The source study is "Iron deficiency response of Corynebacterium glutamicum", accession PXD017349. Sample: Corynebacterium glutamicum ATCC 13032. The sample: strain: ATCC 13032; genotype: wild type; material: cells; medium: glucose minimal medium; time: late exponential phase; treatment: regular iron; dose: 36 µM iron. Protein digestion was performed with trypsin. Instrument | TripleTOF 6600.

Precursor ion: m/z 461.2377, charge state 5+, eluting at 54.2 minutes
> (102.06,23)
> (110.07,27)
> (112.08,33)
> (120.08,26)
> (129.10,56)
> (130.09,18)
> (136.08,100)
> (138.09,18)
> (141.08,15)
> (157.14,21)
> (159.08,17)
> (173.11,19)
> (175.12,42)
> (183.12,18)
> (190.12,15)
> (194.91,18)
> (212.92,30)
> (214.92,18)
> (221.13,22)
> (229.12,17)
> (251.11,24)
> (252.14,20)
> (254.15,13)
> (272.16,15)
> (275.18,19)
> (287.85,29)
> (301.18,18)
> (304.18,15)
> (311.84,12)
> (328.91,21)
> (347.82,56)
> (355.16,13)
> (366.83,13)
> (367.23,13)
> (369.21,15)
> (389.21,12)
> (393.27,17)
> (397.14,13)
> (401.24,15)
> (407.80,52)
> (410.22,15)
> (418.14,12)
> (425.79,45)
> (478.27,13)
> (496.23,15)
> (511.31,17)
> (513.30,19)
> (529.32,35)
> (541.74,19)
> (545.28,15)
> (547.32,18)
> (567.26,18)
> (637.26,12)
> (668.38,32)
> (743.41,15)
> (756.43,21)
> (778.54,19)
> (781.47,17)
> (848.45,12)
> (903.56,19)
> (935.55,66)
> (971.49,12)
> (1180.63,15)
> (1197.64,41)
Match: GAEAALDYGEKFDHIRPASVR
Confidence in the match: 90%
Mods: none; Theoretical neutral mass: 2301.1502 Da; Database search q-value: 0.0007; From protein: Histidinol dehydrogenase (hisD, Q8NNT5); Protein positions: 46-66; Observed mass: 2301.152 Da; Order taken from the database: G1-K11, F12-D13, H14-R16, P17-A18, S19-V20
Peak labels:
| m/z | ion |
|---|---|
| 136.08 | immonium Y |
| 935.55 | y8 |
| 175.12 | y1 |
| 1197.64 | y10 |
| 529.32 | y5 |
| 668.38 | y6-NH3 |
| 110.07 | immonium H |
| 120.08 | immonium F |
| 102.06 | immonium E |
| 511.31 | y5-H2O |
| 781.47 | y7-NH3 |
| 1180.63 | y10-NH3 |
| 971.49 | b18++ |